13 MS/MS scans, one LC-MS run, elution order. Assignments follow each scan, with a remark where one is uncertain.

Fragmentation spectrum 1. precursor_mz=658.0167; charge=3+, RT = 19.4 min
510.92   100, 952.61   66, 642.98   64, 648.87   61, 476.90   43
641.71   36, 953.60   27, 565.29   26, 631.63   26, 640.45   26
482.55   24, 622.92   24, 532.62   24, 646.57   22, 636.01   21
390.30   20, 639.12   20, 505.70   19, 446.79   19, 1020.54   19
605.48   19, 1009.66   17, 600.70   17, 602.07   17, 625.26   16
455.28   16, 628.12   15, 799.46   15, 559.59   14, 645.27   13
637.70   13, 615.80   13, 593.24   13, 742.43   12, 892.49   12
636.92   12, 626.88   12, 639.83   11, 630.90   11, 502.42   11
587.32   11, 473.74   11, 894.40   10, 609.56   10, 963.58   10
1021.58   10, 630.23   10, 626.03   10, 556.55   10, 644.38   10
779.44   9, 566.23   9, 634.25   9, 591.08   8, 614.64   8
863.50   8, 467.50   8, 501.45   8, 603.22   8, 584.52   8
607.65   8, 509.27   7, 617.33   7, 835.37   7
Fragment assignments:
b7++: 390.30
b8++: 446.79
y9++: 476.90
b9++: 510.92
b10++: 559.59
b11-NH3++: 607.65
b11++: 615.80
y7+: 742.43
b7+: 779.44
b8+: 892.49
y9+: 952.61
y9+ M+1: 953.60
b9+: 1020.54
b9+ M+1: 1021.58
Top candidate: K(cam)GQHAAEIQPLAQSHATK
Confidence: doubtful
Not ruled out: KGQHAAE(cam)IQPLAQSHATK (doubtful); KGQH(cam)AAEIQPLAQSHATK (doubtful)
The site of the modification is ambiguous.

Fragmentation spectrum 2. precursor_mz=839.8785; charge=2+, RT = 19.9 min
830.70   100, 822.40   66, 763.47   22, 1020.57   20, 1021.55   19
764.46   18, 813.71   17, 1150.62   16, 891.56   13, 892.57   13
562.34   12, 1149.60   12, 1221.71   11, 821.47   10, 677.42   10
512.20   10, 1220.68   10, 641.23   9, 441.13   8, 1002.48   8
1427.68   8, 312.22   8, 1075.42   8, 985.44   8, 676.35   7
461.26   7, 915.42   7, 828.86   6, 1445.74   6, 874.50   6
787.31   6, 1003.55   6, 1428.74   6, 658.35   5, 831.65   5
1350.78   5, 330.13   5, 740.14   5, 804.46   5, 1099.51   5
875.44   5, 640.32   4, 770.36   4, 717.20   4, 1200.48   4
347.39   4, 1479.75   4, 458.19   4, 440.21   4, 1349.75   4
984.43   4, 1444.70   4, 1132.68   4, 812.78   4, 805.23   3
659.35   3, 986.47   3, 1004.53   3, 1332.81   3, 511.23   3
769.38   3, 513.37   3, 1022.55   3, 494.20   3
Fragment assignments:
b3-NH3+: 312.22
y3+: 347.39
b4-H2O+: 440.21
b4-NH3+: 441.13
b4+: 458.19
y4+: 461.26
b5-NH3+: 512.20
b5-NH3+ M+1: 513.37
y5+: 562.34
b6-H2O+: 640.32
b6-NH3+: 641.23
b6+: 658.35
y6+: 677.42
y7+: 764.46
b7-H2O+: 769.38
b7-NH3+: 770.36
b7+: 787.31
precursor-H2O++: 830.70
y8-H2O+: 874.50
b8+: 915.42
b9-H2O+: 984.43
b9-NH3+: 985.44
b9-NH3+ M+1: 986.47
b9+: 1002.48
y9+: 1021.55
y9+ M+1: 1022.55
b10-H2O+: 1099.51
y10-H2O+: 1132.68
y10+: 1150.62
b11-H2O+: 1200.48
y11+: 1221.71
y12+: 1350.78
b13-H2O+: 1427.68
b13+: 1445.74
y13+: 1479.75
Top candidate: QAEEAEEQSN(deam)TNLSK
Confidence: fairly confident
Modified residues: deamidation on N10; Bonds covered: 12 of 14

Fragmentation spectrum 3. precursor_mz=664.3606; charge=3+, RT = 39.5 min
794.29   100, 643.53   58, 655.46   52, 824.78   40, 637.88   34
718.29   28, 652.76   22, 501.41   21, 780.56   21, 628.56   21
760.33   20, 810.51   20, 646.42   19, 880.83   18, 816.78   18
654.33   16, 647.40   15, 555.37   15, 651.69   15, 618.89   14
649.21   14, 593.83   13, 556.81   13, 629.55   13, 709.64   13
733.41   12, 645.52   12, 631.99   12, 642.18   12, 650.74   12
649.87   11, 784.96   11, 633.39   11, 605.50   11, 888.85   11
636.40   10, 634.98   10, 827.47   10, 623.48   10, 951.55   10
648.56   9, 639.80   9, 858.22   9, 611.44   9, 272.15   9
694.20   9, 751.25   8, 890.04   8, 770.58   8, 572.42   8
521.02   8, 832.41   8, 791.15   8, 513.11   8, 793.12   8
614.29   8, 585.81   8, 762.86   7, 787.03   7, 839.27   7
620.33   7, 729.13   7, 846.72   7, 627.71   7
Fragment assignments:
b9++: 521.02
b12++: 694.20
y6+: 733.41
b13++: 751.25
b14++: 794.29
y14++: 832.41
y15++: 888.85
y8+: 951.55
Top candidate: SQLKIDK(cam)AVAFQNSQTR
Confidence: doubtful
Not ruled out: SQLK(cam)IDKAVAFQNSQTR (doubtful); (cam)-SQLKIDKAVAFQNSQTR (doubtful)
The site of the modification is ambiguous.

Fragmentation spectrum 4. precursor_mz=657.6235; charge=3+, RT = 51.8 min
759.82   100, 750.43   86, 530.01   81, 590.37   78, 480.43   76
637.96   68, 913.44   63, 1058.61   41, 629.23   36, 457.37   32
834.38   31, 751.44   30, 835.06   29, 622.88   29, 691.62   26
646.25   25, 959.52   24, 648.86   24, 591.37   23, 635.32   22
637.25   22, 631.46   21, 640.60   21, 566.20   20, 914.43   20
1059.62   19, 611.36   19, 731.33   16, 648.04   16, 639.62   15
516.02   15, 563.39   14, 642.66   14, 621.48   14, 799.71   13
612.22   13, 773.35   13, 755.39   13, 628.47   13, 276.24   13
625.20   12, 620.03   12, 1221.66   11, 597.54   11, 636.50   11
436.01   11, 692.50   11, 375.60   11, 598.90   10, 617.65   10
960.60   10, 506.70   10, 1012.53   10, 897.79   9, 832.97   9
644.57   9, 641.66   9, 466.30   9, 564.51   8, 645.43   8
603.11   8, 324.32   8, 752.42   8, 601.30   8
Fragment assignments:
a2+: 276.24
y7++: 457.37
b7++: 480.43
y8++: 506.70
b8++: 530.01
y5+: 590.37
y5+ M+1: 591.37
b9++: 611.36
y10++: 635.32
b10++: 691.62
y6+: 750.43
y6+ M+1: 751.44
y13++: 834.38
y7+: 913.44
y7+ M+1: 914.43
b7+: 959.52
b7+ M+1: 960.60
y8+: 1012.53
b8+: 1058.61
b8+ M+1: 1059.62
b9+: 1221.66
Top candidate: (cam)-FVFHNEQVYC(cam)PDC(cam)AK
Confidence: tentative
Not ruled out: FVFH(cam)NEQVYC(cam)PDC(cam)AK (doubtful); FVFHNE(cam)QVYC(cam)PDC(cam)AK (doubtful)
The site of the modification is ambiguous.

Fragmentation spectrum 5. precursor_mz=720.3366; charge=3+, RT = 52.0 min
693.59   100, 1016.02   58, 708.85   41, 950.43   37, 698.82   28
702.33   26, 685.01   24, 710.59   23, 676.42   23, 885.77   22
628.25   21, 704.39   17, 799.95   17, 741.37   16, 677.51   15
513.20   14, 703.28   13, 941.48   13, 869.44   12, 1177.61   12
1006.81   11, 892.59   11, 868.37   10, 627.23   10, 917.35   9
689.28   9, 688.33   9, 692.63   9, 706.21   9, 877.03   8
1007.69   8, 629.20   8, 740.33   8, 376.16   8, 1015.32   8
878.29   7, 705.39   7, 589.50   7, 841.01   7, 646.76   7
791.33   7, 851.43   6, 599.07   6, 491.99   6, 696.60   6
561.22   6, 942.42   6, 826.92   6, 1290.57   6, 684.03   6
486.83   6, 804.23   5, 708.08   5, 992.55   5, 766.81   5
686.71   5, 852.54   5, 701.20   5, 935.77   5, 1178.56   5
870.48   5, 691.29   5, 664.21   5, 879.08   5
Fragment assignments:
y3+: 376.16
y4+: 513.20
b5+: 561.22
y5+: 628.25
y5+ M+1: 629.20
y6+: 741.37
y13++: 799.95
y7-H2O+: 851.43
y7+: 869.44
y7+ M+1: 870.48
y15-H2O++: 877.03
y15++: 885.77
b15++: 892.59
b8+: 917.35
y16-H2O++: 941.48
y16++: 950.43
y17++: 1016.02
b10+: 1177.61
b10+ M+1: 1178.56
b11+: 1290.57
Top candidate: KMEGDLNEMEIQLN(deam)HSNR
Confidence: fairly confident
Not ruled out: KMEGDLNEMEIQ(deam)LNHSNR (doubtful)
The site of the modification is ambiguous.
Modified residues: deamidation on N14; Bonds covered: 11 of 17

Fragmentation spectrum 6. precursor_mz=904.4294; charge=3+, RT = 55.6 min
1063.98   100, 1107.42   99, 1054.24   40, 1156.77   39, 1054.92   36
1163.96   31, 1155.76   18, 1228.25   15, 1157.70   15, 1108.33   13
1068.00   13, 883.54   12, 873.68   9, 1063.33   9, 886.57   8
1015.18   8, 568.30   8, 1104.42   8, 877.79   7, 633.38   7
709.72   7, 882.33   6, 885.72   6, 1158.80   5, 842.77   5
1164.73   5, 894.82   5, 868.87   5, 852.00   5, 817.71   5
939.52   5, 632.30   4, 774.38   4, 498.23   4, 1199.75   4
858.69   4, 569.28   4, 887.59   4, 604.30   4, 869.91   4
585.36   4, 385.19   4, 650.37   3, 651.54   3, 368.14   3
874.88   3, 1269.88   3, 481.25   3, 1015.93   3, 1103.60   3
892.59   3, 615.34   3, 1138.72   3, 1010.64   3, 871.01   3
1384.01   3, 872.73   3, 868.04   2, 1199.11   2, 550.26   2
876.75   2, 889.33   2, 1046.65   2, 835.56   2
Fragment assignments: nothing assigned
Top candidate: unknown

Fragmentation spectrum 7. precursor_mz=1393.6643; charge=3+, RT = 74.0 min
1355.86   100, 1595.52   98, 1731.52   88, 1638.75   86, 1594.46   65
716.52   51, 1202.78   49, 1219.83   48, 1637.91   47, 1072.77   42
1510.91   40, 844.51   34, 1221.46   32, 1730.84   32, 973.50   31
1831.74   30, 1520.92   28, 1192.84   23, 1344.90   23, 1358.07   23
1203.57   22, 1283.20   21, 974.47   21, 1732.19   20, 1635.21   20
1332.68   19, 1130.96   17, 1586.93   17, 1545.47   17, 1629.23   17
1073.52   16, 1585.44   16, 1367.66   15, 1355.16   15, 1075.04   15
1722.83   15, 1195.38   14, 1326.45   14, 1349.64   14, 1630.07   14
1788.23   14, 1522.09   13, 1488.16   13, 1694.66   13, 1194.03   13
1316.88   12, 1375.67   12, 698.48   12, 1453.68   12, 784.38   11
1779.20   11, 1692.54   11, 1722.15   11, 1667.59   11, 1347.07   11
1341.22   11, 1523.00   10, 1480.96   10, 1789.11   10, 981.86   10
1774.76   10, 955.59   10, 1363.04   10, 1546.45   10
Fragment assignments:
y7-H2O+: 698.48
y7+: 716.52
y8+: 844.51
y9-H2O+: 955.59
y9+: 973.50
y9+ M+1: 974.47
y10+: 1072.77
y20++: 1075.04
y11-NH3+ or y22++: 1202.78
y11+: 1219.83
y35+++: 1221.46
y12+: 1332.68
y26++: 1453.68
b28++: 1480.96
y28++: 1510.91
y14+: 1520.92
y14+ M+1: 1522.09
b29-H2O++: 1545.47
y31++: 1638.75
y33++: 1731.52
b17+: 1774.76
y34++: 1788.23
y35++: 1831.74
Top candidate: DSEWSLGESPAGGEEQDKQN(deam)ANSQLSTLFVEKPQTGSVK
Confidence: tentative
Not ruled out: DSEWSLGESPAGGEEQDKQNAN(deam)SQLSTLFVEKPQTGSVK (doubtful); DSEWSLGESPAGGEEQ(deam)DKQNANSQLSTLFVEKPQTGSVK (doubtful); DSEWSLGESPAGGEEQDKQ(deam)NANSQLSTLFVEKPQTGSVK (doubtful)
The site of the modification is ambiguous.

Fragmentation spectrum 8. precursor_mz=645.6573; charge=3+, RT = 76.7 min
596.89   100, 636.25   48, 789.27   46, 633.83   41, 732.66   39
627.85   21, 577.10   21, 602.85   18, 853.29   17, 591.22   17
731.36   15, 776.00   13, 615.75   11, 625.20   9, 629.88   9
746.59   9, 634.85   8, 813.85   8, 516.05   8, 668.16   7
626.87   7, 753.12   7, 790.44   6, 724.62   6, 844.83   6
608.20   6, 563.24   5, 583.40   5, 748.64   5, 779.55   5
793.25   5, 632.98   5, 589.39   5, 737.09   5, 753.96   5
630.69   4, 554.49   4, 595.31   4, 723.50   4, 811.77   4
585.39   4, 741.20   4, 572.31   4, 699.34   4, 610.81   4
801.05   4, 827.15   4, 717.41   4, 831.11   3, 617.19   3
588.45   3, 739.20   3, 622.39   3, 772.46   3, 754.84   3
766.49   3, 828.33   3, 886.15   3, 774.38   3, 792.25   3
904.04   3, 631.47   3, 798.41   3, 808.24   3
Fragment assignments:
y12++: 732.66
y13++: 789.27
y14++: 853.29
Top candidate: AGTQIENIEEDFRN(deam)GLK
Confidence: tentative
Not ruled out: AGTQIEN(deam)IEEDFRNGLK (doubtful); AGTQ(deam)IENIEEDFRNGLK (doubtful)
The site of the modification is ambiguous.

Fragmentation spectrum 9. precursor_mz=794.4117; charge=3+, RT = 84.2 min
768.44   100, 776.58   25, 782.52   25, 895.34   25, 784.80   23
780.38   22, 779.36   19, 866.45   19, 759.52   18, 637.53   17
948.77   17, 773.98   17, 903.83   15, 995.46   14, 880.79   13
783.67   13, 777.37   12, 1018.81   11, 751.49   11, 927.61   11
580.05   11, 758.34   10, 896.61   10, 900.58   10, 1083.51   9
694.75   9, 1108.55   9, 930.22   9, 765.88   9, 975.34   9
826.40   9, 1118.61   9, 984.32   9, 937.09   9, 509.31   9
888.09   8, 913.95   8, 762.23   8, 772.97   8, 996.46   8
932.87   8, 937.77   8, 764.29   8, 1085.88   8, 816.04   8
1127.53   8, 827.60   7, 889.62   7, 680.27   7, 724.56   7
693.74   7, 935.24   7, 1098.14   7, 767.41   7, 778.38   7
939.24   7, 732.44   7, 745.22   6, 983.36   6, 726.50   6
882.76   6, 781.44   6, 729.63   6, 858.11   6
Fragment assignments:
y4+: 509.31
b10++: 580.05
b11++: 637.53
y6+: 751.49
b13++: 758.34
b14++: 816.04
y7+: 866.45
b15++: 880.79
b16++: 937.09
y8+: 995.46
y8+ M+1: 996.46
b17++: 1018.81
y18++: 1098.14
y9+: 1108.55
Top candidate: SVTKLEK(cam)SIDDLEDELYAQK
Confidence: doubtful
Not ruled out: SVTK(cam)LEKSIDDLEDELYAQK (doubtful); SVTKLE(cam)KSIDDLEDELYAQK (doubtful); (cam)-SVTKLEKSIDDLEDELYAQK (doubtful)
The site of the modification is ambiguous.

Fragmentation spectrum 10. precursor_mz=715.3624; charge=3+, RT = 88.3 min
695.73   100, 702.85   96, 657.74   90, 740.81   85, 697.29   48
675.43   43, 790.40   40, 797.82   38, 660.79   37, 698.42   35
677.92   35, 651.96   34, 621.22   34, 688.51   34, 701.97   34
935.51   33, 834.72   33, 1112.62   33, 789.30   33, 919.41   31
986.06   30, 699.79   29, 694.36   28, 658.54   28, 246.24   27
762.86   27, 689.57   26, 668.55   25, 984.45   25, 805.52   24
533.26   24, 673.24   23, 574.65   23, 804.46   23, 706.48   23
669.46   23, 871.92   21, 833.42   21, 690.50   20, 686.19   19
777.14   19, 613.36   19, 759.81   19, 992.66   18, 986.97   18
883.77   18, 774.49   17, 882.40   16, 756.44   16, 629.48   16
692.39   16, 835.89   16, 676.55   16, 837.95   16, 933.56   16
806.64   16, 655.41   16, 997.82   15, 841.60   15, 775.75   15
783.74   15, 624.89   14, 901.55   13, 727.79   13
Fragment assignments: nothing assigned
Top candidate: unidentified

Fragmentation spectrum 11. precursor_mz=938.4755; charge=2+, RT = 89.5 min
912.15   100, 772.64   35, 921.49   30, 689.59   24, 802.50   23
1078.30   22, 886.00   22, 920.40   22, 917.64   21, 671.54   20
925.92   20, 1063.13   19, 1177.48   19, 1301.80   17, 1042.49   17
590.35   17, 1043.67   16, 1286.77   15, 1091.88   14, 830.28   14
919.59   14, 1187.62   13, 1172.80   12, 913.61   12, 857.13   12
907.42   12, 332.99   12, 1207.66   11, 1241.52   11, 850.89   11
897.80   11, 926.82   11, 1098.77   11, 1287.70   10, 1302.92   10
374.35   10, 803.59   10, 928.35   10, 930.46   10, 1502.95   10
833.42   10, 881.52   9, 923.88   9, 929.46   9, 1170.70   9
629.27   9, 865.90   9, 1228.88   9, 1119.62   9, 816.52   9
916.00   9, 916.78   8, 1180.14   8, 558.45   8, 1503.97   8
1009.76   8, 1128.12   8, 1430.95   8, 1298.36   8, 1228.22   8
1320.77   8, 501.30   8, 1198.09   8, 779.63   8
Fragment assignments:
y3+: 374.35
y5+: 590.35
y6+: 689.59
y13++: 772.64
y7+: 802.50
y7+ M+1: 803.59
y14++: 830.28
b7+: 833.42
y8-NH3+: 913.61
b8-H2O+: 928.35
y9+: 1043.67
y10+: 1172.80
b10+: 1187.62
b11+: 1286.77
b11+ M+1: 1287.70
y11+: 1301.80
y11+ M+1: 1302.92
y12+: 1430.95
Top candidate: C(cam)GDLEEELKIVTN(deam)NLK
Confidence: fairly confident
Not ruled out: C(cam)GDLEEELKIVTNN(deam)LK (doubtful)
The site of the modification is ambiguous.
Modified residues: carbamidomethylation on C1 and deamidation on N13; Bonds covered: 10 of 15

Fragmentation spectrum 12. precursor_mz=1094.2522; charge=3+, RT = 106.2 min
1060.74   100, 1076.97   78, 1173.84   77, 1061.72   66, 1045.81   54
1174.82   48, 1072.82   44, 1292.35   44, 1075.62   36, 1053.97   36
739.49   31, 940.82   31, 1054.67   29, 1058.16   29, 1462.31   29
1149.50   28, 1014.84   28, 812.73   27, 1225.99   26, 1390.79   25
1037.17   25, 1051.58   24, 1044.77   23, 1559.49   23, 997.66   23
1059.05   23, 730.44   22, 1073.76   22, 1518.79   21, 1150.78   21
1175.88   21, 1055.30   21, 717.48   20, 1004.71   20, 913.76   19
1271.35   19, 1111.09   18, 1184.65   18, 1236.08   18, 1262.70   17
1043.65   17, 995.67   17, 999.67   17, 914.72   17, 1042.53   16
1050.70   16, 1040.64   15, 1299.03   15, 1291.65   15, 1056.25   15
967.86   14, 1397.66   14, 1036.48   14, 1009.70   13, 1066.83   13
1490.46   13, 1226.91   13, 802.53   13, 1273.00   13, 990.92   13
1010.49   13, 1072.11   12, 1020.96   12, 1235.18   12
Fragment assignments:
b7+: 739.49
y7+: 812.73
y8+: 913.76
b20++: 940.82
b21++: 1004.71
y20++: 1009.70
b10+: 1036.48
y9-NH3+: 1043.65
b22++: 1053.97
y9+: 1060.74
y9+ M+1: 1061.72
y10+: 1173.84
y10+ M+1: 1174.82
y25++: 1271.35
y11+: 1273.00
b26++: 1291.65
b14+: 1390.79
Top candidate: RDGSIPLPAEILAGGC(cam)AGGSQVIFTNPLEIVK isolated at M+1
Confidence: leaning
Not ruled out: RDGSIPLPAEILAGGC(cam)AGGSQ(deam)VIFTNPLEIVK (doubtful)
A deamidated peptide is hard to tell from a heavier isotope of the unmodified one.

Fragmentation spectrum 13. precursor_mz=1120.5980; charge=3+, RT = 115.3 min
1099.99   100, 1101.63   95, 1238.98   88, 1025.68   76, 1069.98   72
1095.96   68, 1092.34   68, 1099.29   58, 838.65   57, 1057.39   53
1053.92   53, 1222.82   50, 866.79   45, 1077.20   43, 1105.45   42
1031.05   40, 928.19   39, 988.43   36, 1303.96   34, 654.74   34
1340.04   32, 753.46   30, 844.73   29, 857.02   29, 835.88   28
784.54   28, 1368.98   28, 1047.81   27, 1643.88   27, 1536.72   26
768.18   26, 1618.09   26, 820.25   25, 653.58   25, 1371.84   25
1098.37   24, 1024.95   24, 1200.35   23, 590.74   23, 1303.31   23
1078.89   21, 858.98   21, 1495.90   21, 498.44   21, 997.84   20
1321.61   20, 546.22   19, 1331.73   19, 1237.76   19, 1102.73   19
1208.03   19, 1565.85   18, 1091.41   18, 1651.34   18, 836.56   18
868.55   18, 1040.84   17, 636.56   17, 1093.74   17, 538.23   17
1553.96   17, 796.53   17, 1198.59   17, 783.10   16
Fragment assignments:
y4+: 538.23
y6+: 753.46
y13++: 783.10
y7+: 866.79
y9+: 1093.74
y19++: 1095.96
y10+: 1222.82
b24++: 1303.31
y27++: 1536.72
y29++: 1643.88
Top candidate: ATLPEADGERQSILAIQNEVEKVIQSYSIR isolated at M+2
Confidence: fairly confident
Modified residues: none; Bonds covered: 9 of 29

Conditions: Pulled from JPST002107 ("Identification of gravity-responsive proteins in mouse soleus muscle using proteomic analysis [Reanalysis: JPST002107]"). Sample: Mus musculus. Protein cleavage by trypsin. These are CID spectra acquired on LTQ Orbitrap Elite. Low-resolution MS/MS; allow 0.5 m/z on fragment masses.